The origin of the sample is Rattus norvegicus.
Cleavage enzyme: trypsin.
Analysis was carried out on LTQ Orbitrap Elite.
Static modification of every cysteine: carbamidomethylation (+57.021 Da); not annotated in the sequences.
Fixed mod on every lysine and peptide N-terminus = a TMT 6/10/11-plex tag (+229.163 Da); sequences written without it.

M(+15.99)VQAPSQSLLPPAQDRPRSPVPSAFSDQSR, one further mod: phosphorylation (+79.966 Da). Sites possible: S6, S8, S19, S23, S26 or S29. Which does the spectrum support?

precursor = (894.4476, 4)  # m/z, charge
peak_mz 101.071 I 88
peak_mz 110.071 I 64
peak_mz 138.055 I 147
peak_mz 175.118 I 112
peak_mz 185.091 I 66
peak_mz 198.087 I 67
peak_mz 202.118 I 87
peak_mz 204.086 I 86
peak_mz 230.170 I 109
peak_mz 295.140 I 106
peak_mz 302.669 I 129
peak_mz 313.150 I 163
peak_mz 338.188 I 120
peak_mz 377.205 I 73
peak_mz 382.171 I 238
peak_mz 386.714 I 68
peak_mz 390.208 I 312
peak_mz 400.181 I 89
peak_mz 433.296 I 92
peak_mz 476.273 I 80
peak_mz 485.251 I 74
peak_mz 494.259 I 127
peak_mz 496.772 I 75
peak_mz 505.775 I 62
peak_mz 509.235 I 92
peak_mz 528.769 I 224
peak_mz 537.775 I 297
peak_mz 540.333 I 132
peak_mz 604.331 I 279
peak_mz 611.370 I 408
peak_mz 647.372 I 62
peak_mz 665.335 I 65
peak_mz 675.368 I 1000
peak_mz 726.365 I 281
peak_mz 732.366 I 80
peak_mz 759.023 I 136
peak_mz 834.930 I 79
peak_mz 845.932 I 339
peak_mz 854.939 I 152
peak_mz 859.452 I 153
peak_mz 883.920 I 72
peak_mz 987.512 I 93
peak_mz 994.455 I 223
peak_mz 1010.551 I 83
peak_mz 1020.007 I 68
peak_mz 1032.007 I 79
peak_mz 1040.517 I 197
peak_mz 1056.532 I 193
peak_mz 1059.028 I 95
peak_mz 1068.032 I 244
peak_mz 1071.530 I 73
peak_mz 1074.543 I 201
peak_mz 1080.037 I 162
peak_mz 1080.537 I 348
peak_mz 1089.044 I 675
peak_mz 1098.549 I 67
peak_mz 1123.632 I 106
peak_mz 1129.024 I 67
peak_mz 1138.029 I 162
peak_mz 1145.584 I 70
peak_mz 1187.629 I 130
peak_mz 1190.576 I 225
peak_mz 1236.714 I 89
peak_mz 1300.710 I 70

It sits on S19: M(+15.99)VQAPSQSLLPPAQDRPRS(+79.97)PVPSAFSDQSR. A modification at S19 accounts for y9 at 994.455 and y11 at 1190.576, whereas one at S23 does not. Ion evidence (y9 at 994.455 and y11 at 1190.576) fits S19, not S26. y3 at 390.208, y9 at 994.455 and y11 at 1190.576 will fit S19 but will not fit S29.

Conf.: 0.99
Matched peaks:
immonium Q	101.071
y1	175.118
PS internal	185.091
tag ion	230.170
PSQ-H2O internal	295.140
PSQ internal	313.150
b1	377.205
y3	390.208
PSQS internal	400.181
b2	476.273
PPAQD internal	509.235
b3-CH4SO	540.333
b3	604.331
b4-CH4SO	611.370
a4	647.372
PPAQDR internal	665.335
b4	675.368
y20+++	759.023
y15-H3PO4++	834.930
b6	859.452
y15++	883.920
b7	987.512
y9	994.455
b8-CH4SO	1010.551
y19-H3PO4++	1040.517
b8-H2O	1056.532
b8	1074.543
y20-H3PO4++	1089.044
b9-CH4SO	1123.632
y20-H2O++	1129.024
y20++	1138.029
y21-H3PO4++	1145.584
b9	1187.629
y11	1190.576
b10-CH4SO	1236.714
b10	1300.710